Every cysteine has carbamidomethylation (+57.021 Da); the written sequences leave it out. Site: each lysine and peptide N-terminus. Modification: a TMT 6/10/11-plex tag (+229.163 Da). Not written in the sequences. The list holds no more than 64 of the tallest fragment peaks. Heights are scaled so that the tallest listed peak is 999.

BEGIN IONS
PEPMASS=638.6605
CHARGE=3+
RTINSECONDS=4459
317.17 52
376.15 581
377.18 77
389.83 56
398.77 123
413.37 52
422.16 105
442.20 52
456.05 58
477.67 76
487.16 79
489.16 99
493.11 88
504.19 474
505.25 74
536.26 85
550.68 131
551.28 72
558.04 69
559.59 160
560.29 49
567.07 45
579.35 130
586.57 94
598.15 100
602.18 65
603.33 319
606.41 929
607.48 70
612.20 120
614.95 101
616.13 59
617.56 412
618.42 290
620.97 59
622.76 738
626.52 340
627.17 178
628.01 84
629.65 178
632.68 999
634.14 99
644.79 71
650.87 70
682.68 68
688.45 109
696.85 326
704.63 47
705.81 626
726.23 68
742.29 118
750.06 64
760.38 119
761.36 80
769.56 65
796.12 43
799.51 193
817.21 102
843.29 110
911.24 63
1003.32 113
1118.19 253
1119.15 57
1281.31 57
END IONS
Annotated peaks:
317.17 y3^2
376.15 y1
377.18 y1 isotope
398.77 y4^2
422.16 b6^2
442.20 b2
456.05 y5^2
487.16 y2-NH3
493.11 b7-H2O^2
504.19 y2
505.25 y2 isotope
536.26 y6^2
550.68 b8-H2O^2
559.59 b8^2
586.57 y7^2
632.68 prec-H2O^3
696.85 b10-H2O^2
705.81 b10^2
742.29 b5
843.29 b6
911.24 y5
1003.32 b7
1281.31 b9
ID: VLDANTCDYEQK
Certainty: very high
Close rivals: n/a
Modified residues: only the fixed ones
Chemical formula: C76[13C]8H134N18[15N]2O28S
Precursor error: -0.5 ppm
Matched intensity: 43%
Backbone bonds with an ion: 8 of 11
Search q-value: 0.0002
Neutral mass: 1912.960 Da

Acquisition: Organism: Mus musculus. Proteolysis: trypsin. The technique used to fragment the peptides was CID. Fragments were measured at unit resolution, so match them within 0.5 m/z.